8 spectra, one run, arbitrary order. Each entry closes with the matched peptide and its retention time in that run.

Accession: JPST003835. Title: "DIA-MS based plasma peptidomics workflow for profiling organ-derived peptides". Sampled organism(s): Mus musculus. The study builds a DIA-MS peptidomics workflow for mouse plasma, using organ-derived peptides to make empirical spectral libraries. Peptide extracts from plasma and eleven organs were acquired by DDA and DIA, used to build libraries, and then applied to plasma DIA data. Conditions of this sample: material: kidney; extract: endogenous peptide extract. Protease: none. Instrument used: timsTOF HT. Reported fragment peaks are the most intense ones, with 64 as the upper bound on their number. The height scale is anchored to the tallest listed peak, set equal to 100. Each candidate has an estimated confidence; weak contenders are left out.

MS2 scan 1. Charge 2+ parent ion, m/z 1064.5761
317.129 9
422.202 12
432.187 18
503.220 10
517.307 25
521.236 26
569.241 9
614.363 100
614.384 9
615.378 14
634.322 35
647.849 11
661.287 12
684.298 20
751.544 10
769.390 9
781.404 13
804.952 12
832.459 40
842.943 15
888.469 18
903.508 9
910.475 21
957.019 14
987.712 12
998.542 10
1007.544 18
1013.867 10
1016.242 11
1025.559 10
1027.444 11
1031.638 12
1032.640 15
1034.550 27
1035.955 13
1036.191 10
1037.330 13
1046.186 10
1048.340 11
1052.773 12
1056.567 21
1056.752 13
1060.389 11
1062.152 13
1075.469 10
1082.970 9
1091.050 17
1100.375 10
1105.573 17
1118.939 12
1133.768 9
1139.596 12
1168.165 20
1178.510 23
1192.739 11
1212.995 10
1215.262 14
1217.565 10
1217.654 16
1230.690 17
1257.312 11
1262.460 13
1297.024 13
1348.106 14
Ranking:
* GGTAYAIYLLAMAAFPKKQN: 90%
Fragment assignments: 432.187 b(5)-H2O; 503.220 b(6)-H2O; 517.307 y(4); 521.236 b(6); 614.363 y(5); 634.322 b(7); 832.459 y(7); 903.508 y(8); 910.475 b(9); 957.019 y(17)^2; 998.542 b(19)^2; 1007.544 y(18)^2; 1034.550 y(9); 1105.573 y(10)
RT: 56.8 min

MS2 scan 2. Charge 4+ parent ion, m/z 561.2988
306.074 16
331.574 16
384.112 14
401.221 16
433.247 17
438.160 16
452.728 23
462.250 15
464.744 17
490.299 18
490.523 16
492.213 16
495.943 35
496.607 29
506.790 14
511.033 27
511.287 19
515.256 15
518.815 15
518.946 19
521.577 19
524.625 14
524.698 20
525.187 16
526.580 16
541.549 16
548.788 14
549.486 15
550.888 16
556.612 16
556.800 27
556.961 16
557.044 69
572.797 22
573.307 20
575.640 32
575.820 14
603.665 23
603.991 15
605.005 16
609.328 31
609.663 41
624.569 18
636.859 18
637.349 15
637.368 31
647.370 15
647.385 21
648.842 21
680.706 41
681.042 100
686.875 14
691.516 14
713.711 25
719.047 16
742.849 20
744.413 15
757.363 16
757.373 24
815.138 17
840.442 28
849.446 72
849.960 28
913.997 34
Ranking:
* SDTIKPDVNKSKEYFSKQK: 99%
Fragment assignments: 490.299 y(4); 495.943 y(12)^3; 556.800 parent-H2O^4; 557.044 parent-NH3^4; 572.797 y(9)^2; 609.328 y(15)^3; 609.663 y(15)^3 M+1; 636.859 y(10)^2; 637.368 y(5); 648.842 b(12)-NH3^2; 680.706 y(17)^3; 719.047 y(18)^3; 757.373 b(7); 840.442 y(14)-H2O^2; 849.446 y(14)^2
RT: 11.6 min

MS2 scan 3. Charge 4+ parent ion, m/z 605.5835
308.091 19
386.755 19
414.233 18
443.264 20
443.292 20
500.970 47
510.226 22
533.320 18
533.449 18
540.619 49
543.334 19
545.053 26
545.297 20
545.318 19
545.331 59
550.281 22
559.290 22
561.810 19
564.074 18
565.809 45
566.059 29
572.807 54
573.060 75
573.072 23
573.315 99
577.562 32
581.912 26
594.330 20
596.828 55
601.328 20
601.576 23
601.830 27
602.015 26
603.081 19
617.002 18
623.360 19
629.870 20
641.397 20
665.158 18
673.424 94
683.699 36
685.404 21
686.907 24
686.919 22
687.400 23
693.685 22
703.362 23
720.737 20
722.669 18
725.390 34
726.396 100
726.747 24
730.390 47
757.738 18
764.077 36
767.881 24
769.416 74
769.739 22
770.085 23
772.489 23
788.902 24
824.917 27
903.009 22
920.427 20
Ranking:
* LEKNMSTDKKTEEIVKEGKVL: 99%
Fragment assignments: 386.755 y(7)^2; 414.233 internal-VKEG; 443.264 internal-KEGK; 443.292 y(8)^2; 500.970 y(13)^3; 545.053 y(19)^4; 545.331 y(5); 601.328 parent-NH3^4; 601.576 parent-NH3^4 M+1; 601.830 parent-NH3^4 M+2; 602.015 y(16)^3; 673.424 y(6); 683.699 y(18)^3; 686.907 y(12)^2; 703.362 b(12)^2; 726.396 y(19)^3; 730.390 b(19)^3; 767.881 b(13)^2; 769.416 y(20)^3; 772.489 y(7)
RT: 16.1 min

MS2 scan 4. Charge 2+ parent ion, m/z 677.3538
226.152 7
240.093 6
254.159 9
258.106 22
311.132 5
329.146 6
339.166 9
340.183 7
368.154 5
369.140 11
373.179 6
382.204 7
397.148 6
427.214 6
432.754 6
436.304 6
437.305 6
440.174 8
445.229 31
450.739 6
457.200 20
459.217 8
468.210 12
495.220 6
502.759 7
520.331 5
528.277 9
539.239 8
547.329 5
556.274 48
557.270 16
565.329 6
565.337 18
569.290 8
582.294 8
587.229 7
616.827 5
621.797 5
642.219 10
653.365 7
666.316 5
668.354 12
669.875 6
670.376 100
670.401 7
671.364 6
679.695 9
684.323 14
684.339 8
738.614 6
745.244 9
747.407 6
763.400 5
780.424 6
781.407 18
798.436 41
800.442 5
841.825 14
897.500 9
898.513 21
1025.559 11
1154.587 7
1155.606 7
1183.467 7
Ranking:
* AQEQVQPKPLES: 99%
Fragment assignments: 258.106 internal-QE; 311.132 b(3)-H2O; 329.146 b(3); 340.183 internal-PLE; 427.214 y(4)-H2O; 440.174 b(4)-NH3; 445.229 y(4); 457.200 b(4); 528.277 a(5); 539.239 b(5)-NH3; 556.274 b(5); 565.337 internal-PKPLE; 569.290 y(10)-NH3^2; 666.316 b(6)-H2O; 668.354 parent-H2O^2; 670.376 y(6); 684.323 b(6); 780.424 y(7)-H2O; 781.407 y(7)-NH3; 798.436 y(7); 897.500 y(8); 1025.559 y(9); 1154.587 y(10)
RT: 12.0 min

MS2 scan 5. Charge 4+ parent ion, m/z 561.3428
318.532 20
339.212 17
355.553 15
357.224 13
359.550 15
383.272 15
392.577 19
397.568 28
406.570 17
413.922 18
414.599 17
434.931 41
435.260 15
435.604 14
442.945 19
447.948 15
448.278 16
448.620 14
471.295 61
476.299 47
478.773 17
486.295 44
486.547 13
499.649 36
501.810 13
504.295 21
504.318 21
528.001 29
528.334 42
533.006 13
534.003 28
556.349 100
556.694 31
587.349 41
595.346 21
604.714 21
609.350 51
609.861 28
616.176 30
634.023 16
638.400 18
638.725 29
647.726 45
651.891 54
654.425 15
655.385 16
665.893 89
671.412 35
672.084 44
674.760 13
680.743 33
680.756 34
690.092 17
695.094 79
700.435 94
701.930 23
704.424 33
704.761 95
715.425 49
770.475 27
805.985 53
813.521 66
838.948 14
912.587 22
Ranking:
* RVTFKANRPFLVLIREVAL: 99%
Fragment assignments: 339.212 b(3)-H2O; 357.224 b(3); 406.570 b(10)^3; 448.278 y(8)-NH3^2; 476.299 a(4); 478.773 b(8)-NH3^2; 504.295 b(4); 587.349 y(5); 604.714 b(15)^3; 609.350 b(10)^2; 647.726 b(16)^3; 665.893 b(11)^2; 680.743 b(17)^3; 700.435 y(6); 704.424 b(18)^3; 715.425 b(12)^2; 770.475 y(13)^2; 805.985 y(14)^2; 813.521 y(7); 912.587 y(8)
RT: 40.9 min

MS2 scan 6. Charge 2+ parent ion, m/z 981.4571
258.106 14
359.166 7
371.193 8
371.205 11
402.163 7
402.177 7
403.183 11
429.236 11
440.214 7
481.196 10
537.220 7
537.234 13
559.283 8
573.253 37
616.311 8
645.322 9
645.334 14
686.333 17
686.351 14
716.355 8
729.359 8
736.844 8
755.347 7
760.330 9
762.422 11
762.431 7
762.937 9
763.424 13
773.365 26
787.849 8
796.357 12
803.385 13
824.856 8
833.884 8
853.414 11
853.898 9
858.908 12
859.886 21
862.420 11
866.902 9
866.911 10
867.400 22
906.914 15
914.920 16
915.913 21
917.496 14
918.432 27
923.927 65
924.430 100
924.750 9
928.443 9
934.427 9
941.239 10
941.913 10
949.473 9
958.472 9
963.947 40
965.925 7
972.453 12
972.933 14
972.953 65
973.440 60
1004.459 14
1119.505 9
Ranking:
* AGEISDLSANSGGSAKGTENP: 99%
Fragment assignments: 258.106 b(3); 371.193 b(4); 402.163 internal-GTEN; 403.183 internal-SDLS; 429.236 internal-ISDL; 440.214 b(5)-H2O; 573.253 b(6); 645.322 y(6); 686.333 b(7); 716.355 y(7); 755.347 b(8)-H2O; 773.365 b(8); 787.849 y(17)-NH3^2; 796.357 y(17)^2; 803.385 y(8); 866.902 b(19)^2; 914.920 b(20)-H2O^2; 923.927 b(20)^2; 924.430 b(20)^2 M+1; 972.453 parent-H2O^2; 972.933 parent-NH3^2; 1004.459 y(11)
RT: 14.5 min

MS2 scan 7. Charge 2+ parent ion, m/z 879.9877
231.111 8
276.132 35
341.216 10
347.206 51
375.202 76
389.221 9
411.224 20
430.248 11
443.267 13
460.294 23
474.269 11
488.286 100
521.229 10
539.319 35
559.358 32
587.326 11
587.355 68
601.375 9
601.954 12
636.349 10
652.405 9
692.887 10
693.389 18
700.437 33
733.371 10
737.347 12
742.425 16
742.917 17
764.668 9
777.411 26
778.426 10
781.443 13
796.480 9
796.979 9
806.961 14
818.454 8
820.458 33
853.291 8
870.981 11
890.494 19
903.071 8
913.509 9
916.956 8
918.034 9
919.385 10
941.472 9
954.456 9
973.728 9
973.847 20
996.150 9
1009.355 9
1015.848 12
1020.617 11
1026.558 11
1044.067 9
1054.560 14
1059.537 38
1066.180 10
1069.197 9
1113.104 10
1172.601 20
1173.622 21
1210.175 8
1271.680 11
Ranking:
* GAFVLVLYDEIKKYT: 99%
Fragment assignments: 276.132 b(3); 347.206 a(4); 375.202 b(4); 411.224 y(3); 460.294 a(5); 488.286 b(5); 539.319 y(4); 559.358 a(6); 587.355 b(6); 636.349 y(10)^2; 652.405 y(5); 692.887 y(11)^2; 700.437 b(7); 742.425 y(12)^2; 781.443 y(6); 806.961 y(13)-H2O^2; 820.458 b(14)^2; 870.981 parent-H2O^2; 1059.537 y(8); 1271.680 y(10)
RT: 51.9 min

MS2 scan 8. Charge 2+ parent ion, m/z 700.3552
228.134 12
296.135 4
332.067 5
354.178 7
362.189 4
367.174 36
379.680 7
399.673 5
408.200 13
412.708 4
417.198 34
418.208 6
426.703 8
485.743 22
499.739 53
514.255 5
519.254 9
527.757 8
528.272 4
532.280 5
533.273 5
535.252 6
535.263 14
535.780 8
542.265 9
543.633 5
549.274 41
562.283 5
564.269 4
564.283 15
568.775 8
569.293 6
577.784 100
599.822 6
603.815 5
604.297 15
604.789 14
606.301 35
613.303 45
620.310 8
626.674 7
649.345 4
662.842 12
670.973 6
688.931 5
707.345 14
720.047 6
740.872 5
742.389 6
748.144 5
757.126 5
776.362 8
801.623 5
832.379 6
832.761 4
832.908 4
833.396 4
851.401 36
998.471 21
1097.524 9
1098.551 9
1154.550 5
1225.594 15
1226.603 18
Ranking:
* SHAAPAATSGFVGAVG: 99%
Fragment assignments: 228.134 y(3)-H2O; 296.135 b(3); 354.178 b(8)^2; 367.174 b(4); 417.198 b(10)-H2O^2; 499.739 b(11)^2; 535.263 b(6); 549.274 b(12)^2; 568.775 b(13)-H2O^2; 577.784 b(13)^2; 604.297 b(14)-H2O^2; 606.301 b(7); 613.303 b(14)^2; 662.842 b(15)^2; 707.345 b(8); 776.362 b(9)-H2O; 833.396 b(10)-H2O; 851.401 b(10); 998.471 b(11); 1154.550 b(13); 1225.594 b(14); 1226.603 b(14) M+1
RT: 21.9 min